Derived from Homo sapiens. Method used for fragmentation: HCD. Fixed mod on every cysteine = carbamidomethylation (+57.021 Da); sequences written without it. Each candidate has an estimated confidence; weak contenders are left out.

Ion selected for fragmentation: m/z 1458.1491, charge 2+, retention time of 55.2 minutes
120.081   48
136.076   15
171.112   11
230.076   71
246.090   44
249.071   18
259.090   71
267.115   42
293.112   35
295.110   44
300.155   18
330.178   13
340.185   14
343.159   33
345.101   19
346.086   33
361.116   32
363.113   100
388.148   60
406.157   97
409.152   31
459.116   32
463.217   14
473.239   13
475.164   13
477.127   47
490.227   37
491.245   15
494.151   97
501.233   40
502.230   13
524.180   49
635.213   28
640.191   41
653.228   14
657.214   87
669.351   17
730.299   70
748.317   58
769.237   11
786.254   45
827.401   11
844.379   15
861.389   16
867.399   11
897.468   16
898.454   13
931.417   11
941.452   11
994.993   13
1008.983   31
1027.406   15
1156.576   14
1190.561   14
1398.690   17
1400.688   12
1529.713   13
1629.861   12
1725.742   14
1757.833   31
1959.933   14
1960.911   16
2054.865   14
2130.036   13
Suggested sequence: EEFINDISGGKPLEVEMAGIEYMNDD
ID confidence: almost certain
Chemical formula: C125H191N29O47S2
Theoretical neutral mass: 2914.2889 Da
Precursor mass error: -1.8 ppm
Source protein: Activating signal cointegrator 1 complex subunit 1 (ASCC1, Q8N9N2)
Location: 233-258
Measured neutral mass: 2914.284 Da
Residues the ladder does not order: I4-D6, S8-K11, P12-L13, V15-E16
Peak annotations: imm F = 120.081; imm Y = 136.076; GI internal = 171.112; ND internal = 230.076; MN internal = 246.090; y2+ = 249.071; b2+ = 259.090; YM-CO internal = 267.115; EY internal = 293.112; YM internal = 295.110; GIE internal = 300.155; SGGK internal = 330.178; PLE internal = 340.185; IND internal = 343.159; y3-H2O+ = 345.101; y3-NH3+ = 346.086; MND internal = 361.116; y3+ = 363.113; b3-H2O+ = 388.148; b3+ = 406.157; YMN internal = 409.152; GIEY internal = 463.217; y4-NH3+ = 477.127; FIND internal = 490.227; y4+ = 494.151; b4-H2O+ = 501.233; YMND internal = 524.180; y5-NH3+ = 640.191; y5+ = 657.214; b6-H2O+ = 730.299; b6+ = 748.317; y6-NH3+ = 769.237; y6+ = 786.254; b7-NH3+ = 844.379; b7+ = 861.389; b8-NH3+ = 931.417; b19++ = 1008.983; y9+ = 1027.406; b11+ = 1190.561; b13+ = 1400.688; b14+ = 1529.713; y15+ = 1725.742; b16+ = 1757.833; b18+ = 1959.933; y19+ = 2054.865; b20+ = 2130.036